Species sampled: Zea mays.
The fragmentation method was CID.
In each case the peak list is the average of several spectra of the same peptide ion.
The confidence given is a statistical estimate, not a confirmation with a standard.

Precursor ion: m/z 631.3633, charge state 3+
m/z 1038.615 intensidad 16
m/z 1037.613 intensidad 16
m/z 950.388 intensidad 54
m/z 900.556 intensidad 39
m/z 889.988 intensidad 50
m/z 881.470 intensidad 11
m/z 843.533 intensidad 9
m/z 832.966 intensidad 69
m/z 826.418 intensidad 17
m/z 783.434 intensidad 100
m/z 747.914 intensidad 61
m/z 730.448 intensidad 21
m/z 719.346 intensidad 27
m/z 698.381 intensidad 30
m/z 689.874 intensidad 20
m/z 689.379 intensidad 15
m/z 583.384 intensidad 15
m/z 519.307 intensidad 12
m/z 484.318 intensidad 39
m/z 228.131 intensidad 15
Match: INVAVQTEHGLFVPVIR, very strong
Modifications: none; Formula: C87H142N24O23; Matched intensity: 85%
Marked peaks:
m/z 1038.615 intensidad 16 y9 isotope
m/z 1037.613 intensidad 16 y9
m/z 950.388 intensidad 54 ?
m/z 900.556 intensidad 39 y8
m/z 889.988 intensidad 50 y16(2+)
m/z 881.470 intensidad 11 y16-NH3(2+)
m/z 843.533 intensidad 9 y7
m/z 832.966 intensidad 69 y15(2+)
m/z 826.418 intensidad 17 ?
m/z 783.434 intensidad 100 y14(2+)
m/z 747.914 intensidad 61 y13(2+)
m/z 730.448 intensidad 21 y6
m/z 719.346 intensidad 27 ?
m/z 698.381 intensidad 30 y12(2+)
m/z 689.874 intensidad 20 y12-NH3(2+)
m/z 689.379 intensidad 15 y12-H2O(2+)
m/z 583.384 intensidad 15 y5
m/z 519.307 intensidad 12 y9(2+)
m/z 484.318 intensidad 39 y4
m/z 228.131 intensidad 15 b2